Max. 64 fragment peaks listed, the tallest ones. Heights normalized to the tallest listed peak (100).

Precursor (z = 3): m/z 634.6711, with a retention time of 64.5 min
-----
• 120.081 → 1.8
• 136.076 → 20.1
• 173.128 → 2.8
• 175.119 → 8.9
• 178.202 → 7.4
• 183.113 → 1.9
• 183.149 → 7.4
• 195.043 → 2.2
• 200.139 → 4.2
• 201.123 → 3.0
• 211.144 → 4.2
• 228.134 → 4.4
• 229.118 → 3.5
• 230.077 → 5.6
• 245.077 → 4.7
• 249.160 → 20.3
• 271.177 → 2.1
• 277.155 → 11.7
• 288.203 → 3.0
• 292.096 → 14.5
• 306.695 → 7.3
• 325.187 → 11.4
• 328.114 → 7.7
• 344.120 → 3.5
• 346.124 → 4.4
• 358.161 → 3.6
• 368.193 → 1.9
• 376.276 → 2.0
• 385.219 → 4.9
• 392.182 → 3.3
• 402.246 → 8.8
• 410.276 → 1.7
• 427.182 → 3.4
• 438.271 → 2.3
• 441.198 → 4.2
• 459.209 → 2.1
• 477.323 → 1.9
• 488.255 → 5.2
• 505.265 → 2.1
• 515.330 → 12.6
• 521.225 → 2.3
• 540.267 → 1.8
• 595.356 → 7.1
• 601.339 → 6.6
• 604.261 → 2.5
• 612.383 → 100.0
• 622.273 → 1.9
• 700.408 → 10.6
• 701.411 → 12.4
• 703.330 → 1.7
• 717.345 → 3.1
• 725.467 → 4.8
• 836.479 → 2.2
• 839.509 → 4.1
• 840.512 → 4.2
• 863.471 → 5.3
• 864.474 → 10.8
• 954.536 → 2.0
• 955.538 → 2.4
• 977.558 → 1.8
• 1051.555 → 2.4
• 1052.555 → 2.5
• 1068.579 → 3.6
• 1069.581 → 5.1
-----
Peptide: LYIDETVNDNIPLNLR
Confidence in the match: 0.99
PTMs: none
Matched intensity: 75%
Bond coverage: 11 of 15
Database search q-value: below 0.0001
Protein match: Fibrinogen beta chain (Fgb, Q8K0E8)
Neutral mass: 1900.991 Da
Fragment assignments: 136.076 -> Imm-Y; 173.128 -> internal TV-CO; 175.119 -> y1; 183.113 -> internal TV-H2O; 183.149 -> internal IP-CO; 200.139 -> internal NI-CO; 201.123 -> internal TV; 211.144 -> internal IP; 228.134 -> internal NI; 229.118 -> internal ID; 230.077 -> internal ND; 245.077 -> internal DE; 249.160 -> a2; 271.177 -> y2-NH3; 277.155 -> b2; 288.203 -> y2; 306.695 -> y5++; 325.187 -> internal NIP; 328.114 -> internal DET-H2O; 344.120 -> internal NDN; 346.124 -> internal DET; 358.161 -> internal IDE; 385.219 -> y3-NH3; 392.182 -> internal YID; 402.246 -> y3; 438.271 -> internal NIPL; 459.209 -> internal IDET; 505.265 -> b4; 515.330 -> y4; 521.225 -> internal YIDE; 595.356 -> y5-NH3; 612.383 -> y5; 717.345 -> b6-H2O; 725.467 -> y6; 839.509 -> y7; 840.512 -> y7 iso1; 954.536 -> y8; 955.538 -> y8 iso1; 1051.555 -> y9-NH3; 1052.555 -> y9-NH3 iso1; 1068.579 -> y9

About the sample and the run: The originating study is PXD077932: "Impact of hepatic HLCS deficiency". The biological source of the sample is Mus musculus. Experimental condition: run type: fraction series; material: liver; genotype: Hlcs floxed; time: 24 h fasted; tmt mix: eGFP-injected control and iCre-injected Hlcs liver knockout; fraction: 20. Proteins were digested with trypsin. Instrument: Orbitrap Fusion Lumos; fragmentation: HCD.